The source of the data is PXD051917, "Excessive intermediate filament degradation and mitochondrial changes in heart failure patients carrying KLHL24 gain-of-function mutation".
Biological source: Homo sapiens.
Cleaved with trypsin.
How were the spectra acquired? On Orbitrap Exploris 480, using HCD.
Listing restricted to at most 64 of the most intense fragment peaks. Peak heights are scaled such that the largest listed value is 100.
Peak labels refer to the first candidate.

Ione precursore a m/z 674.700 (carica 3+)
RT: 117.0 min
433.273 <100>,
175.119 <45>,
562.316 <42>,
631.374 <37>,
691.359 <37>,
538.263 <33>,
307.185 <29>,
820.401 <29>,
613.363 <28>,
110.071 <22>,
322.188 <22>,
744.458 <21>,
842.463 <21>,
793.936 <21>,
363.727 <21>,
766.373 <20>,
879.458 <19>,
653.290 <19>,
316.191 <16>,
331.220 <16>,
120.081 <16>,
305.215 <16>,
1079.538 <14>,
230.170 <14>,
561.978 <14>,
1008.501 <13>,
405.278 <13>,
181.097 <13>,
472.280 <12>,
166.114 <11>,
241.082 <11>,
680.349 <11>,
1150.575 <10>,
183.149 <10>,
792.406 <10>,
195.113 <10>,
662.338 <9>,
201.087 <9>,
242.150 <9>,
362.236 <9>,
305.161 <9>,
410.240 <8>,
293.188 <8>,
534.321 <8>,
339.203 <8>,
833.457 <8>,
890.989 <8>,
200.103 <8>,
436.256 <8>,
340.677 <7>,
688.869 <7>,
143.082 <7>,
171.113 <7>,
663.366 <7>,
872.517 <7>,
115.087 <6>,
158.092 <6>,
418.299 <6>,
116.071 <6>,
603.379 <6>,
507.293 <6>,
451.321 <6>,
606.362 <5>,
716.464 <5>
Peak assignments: 433.273 = b1, 175.119 = y1, 631.374 = b3, 538.263 = y4, 613.363 = b3-H2O, 322.188 = y2, 744.458 = b4, 766.373 = y6, 879.458 = y7, 653.290 = y5, 120.081 = imm. F, 305.215 = whole tag, 1079.538 = y9, 1008.501 = y8, 405.278 = a1, 1150.575 = y10, 201.087 = internal AE, 242.150 = internal LQ, 305.161 = y2-NH3, 200.103 = internal QA, 143.082 = internal AA, 872.517 = b5, 115.087 = internal AA-CO, 158.092 = y1-NH3, 603.379 = a3, 716.464 = a4
Interpretation: (tmtpro)-QPTLQAAELIDSEFR
Estimated confidence: near certain
Monoisotopic mass: 2021.0754 Da | Share of listed intensity explained: 50% | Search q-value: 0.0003